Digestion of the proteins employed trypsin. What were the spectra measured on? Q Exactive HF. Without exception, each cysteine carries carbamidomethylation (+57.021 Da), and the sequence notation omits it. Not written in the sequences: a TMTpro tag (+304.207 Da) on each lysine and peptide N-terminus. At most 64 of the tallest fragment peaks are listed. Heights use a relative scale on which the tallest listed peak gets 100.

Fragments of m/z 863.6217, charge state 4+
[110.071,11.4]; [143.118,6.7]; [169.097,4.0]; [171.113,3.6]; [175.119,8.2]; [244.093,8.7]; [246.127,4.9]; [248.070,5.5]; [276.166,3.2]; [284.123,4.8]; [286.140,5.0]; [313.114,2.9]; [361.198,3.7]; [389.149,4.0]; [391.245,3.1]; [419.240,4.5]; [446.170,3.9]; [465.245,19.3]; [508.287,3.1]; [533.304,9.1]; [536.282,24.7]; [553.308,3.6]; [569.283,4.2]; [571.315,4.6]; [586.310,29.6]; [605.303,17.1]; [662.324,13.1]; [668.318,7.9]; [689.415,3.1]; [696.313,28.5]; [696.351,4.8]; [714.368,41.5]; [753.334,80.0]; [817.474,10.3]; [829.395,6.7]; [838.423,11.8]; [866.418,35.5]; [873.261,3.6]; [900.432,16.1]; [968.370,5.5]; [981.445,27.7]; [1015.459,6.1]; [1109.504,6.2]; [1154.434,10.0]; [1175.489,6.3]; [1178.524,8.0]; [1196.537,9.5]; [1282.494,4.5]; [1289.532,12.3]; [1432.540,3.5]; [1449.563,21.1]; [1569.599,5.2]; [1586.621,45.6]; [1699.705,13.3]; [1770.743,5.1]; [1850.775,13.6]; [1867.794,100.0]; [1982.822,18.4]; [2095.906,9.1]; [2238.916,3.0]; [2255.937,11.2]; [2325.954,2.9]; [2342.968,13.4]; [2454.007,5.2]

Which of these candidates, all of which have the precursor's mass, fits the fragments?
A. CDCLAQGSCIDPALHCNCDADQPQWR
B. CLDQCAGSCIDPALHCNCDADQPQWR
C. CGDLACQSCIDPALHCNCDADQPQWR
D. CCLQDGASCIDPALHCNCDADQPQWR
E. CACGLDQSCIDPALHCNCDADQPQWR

E

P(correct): 99%
Ion assignments:
110.071 Imm-H
143.118 int. GL-CO
169.097 int. PA
171.113 int. GL
175.119 y(1)
244.093 int. DQ
248.070 int. SC
284.123 int. DPA
286.140 int. GLD
361.198 y(2)
389.149 int. CID
419.240 int. PALH
446.170 int. CGLD
465.245 b(1)
508.287 a(2)
536.282 b(2)
569.283 y(4)-NH3
586.310 y(4)
668.318 a(3)
696.313 b(3)
714.368 y(5)
753.334 b(4)
829.395 y(6)
838.423 a(5)
866.418 b(5)
900.432 y(7)
981.445 b(6)
1015.459 y(8)
1109.504 b(7)
1175.489 y(9)
1178.524 b(8)-H2O
1196.537 b(8)
1289.532 y(10)
1432.540 y(11)-NH3
1449.563 y(11)
1569.599 y(12)-NH3
1586.621 y(12)
1699.705 y(13)
1770.743 y(14)
1850.775 y(15)-NH3
1867.794 y(15)
1982.822 y(16)
2095.906 y(17)
2238.916 y(18)-NH3
2255.937 y(18)
2325.954 y(19)-NH3
2342.968 y(19)
2454.007 y(20)-NH3